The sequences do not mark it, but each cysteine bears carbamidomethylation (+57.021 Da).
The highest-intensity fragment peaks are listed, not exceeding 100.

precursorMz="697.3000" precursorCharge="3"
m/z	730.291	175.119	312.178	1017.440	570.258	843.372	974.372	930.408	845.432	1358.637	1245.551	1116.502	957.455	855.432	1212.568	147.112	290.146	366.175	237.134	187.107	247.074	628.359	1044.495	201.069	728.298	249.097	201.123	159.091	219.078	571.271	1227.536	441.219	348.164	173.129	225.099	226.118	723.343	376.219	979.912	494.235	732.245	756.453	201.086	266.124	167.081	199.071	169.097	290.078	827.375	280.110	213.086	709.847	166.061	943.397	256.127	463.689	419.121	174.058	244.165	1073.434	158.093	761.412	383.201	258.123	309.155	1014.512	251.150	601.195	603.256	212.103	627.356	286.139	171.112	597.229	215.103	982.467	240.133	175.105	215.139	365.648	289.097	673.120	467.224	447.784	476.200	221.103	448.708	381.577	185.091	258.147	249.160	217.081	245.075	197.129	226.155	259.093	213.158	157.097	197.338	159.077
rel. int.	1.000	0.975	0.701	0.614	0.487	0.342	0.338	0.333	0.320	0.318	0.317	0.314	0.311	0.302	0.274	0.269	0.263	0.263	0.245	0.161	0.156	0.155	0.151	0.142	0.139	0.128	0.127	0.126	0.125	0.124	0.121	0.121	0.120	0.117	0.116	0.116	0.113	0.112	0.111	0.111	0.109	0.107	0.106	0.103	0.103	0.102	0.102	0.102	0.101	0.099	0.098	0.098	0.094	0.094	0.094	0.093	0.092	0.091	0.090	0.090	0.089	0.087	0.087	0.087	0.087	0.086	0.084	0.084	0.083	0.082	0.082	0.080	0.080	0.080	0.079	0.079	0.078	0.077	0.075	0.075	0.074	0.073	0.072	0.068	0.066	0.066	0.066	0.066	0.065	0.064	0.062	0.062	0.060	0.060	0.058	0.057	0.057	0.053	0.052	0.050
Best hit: MDTCSHLEVSSLCEEHR
Assignment confidence: secure
Calculated mass: 2088.8663 Da; Error: +5.7 ppm; Protein's organism: Homo sapiens; Observed mass: 2088.878 Da; Residues whose order the peaks leave open: T3-H6
Interpreted peaks: y_1+ +R = 175.119, y_2+ +H = 312.178, y_3+ +E = 441.219, y_4+ +E = 570.258, y_5+ +C = 730.291, y_5++ = 365.648, y_6+ +L = 843.372, y_7+ +S = 930.408, y_8+ +S = 1017.440, y_9+ +V = 1116.502, y_10+ +E = 1245.551, y_11+ +L = 1358.637, y_16++ = 979.912, b_2+ +MD = 247.074, b_6+ = 732.245, b_8+ +LE = 974.372, b_9+ +V = 1073.434, y_1-NH3+ = 158.093, y_10-H2O+ = 1227.536, a_2+ = 219.078, internal VS-H2O = 169.097, internal SL-CO = 173.129, internal VS = 187.107, internal DT-H2O = 199.071, internal SL = 201.123, internal DT = 217.081, internal SH = 225.099, internal HL = 251.150, internal EE = 259.093, internal CE = 290.078, internal CEE = 419.121, internal SHLE = 467.224

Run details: Sampled organism(s): Homo sapiens. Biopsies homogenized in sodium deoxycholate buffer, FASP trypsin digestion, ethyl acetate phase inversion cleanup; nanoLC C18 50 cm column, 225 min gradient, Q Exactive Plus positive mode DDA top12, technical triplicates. The sample: material: colon mucosa biopsy (sigmoid); clinical group: ulcerative colitis (non-inflamed tissue); method: nanoLC C18, Q Exactive Plus, positive DDA, label-free. Method used for fragmentation: HCD.